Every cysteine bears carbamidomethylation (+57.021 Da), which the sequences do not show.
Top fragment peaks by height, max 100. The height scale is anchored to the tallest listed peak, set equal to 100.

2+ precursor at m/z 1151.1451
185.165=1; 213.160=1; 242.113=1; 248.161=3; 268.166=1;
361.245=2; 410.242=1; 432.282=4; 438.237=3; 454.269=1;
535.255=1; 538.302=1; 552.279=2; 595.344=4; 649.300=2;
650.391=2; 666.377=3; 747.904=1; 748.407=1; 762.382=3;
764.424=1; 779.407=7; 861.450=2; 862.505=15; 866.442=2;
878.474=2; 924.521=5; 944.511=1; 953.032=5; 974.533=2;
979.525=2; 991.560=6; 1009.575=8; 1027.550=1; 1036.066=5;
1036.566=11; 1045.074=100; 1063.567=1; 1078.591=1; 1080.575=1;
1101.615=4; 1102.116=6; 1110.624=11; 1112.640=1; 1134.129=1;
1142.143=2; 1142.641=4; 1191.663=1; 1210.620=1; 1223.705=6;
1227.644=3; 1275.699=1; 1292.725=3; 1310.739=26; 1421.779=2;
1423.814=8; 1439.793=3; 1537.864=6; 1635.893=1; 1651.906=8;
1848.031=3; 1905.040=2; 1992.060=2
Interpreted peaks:
248.161 y2
361.245 y3
432.282 y4
595.344 y5
666.377 y6
862.505 y8
1009.575 y9
1110.624 y10
1223.705 y11
1310.739 y12
1423.814 y13
1537.864 y14
1651.906 y15
1848.031 y17
924.521 y17²⁺
1905.040 y18
953.032 y18²⁺
1045.074 y20²⁺
1101.615 y21²⁺
213.160 b2
454.269 b5
650.391 b7
764.424 b8
878.474 b9
991.560 b10
1078.591 b11
1191.663 b12
1292.725 b13
1439.793 b14
944.511 y18-NH3²⁺
1036.066 y20-H2O²⁺
1036.566 y20-NH3²⁺
861.450 b9-NH3
974.533 b10-NH3
1275.699 b13-NH3
1421.779 b14-H2O
185.165 a2
1142.143 p-H2O²⁺
1142.641 p-NH3²⁺
242.113 int PSG
268.166 int PVA
438.237 int PSGPV
538.302 int PVNNI
552.279 int PSGPVN
1102.116 y21²⁺ isotope
Proposed sequence: VLPSGPVNNISLTFPVAYAITK
Certainty: very high, 99%
Close rivals: none found
Molecular formula: C108H173N25O30
Calculated mass: 2300.2780 Da
Error: -1.0 ppm
Matched intensity: 90%
Bond coverage: 17 of 21
From protein: Multiple sugar-binding protein (msmE, A0A0D8FU92)
Taxon: Ferrimicrobium acidiphilum
Observed mass: 2300.276 Da
Specificity: one end was not made by the enzyme
Residues the ladder does not order: P3-S4, P6-V7, P15-V16, T21-K22

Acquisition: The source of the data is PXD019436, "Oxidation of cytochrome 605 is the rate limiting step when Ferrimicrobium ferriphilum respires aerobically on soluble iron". The sample originates from Ferrimicrobium acidiphilum DSM 19497. Sample details: strain: DSM 19497; material: cells. Protease used: trypsin. The fragmentation method was HCD, and the measurements were made on Orbitrap Fusion.